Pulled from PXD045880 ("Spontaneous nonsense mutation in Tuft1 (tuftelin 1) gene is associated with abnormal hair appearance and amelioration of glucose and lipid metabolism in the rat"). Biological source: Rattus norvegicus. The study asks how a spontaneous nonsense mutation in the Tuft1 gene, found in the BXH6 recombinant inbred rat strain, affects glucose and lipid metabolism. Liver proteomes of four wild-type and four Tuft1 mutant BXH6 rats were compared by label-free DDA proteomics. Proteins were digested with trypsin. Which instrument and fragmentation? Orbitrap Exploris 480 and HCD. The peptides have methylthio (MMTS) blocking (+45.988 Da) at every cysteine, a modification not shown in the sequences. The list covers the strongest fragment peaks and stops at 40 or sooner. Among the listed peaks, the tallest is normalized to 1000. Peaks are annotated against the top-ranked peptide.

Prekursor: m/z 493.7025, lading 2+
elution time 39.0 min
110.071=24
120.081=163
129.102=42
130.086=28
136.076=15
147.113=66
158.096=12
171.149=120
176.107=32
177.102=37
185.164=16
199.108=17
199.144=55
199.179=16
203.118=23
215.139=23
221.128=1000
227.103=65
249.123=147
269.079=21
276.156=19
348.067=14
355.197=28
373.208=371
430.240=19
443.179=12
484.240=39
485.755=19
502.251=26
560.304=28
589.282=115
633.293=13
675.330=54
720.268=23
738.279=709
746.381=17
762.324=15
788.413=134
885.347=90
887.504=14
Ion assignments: {"y1": 147.113, "y2": 276.156, "y3": 373.208, "y4": 502.251, "y5": 589.282, "y6": 738.279, "y7": 885.347, "y7(2+)": 443.179, "b2": 249.123, "y1-H2O": 129.102, "y1-NH3": 130.086, "y3-H2O": 355.197, "y4-H2O": 484.240, "y6-H2O": 720.268, "a2": 221.128, "int(EP-CO)": 199.108, "int(EP)": 227.103, "immonium F": 120.081}
Potential peptides: {"TFCSEPEK": 0.99}
Formula: C41H63N9O15S2
Mass error: +2.0 ppm
Explained intensity: 80%
Bonds covered: 7 of 7
Order taken from the database: none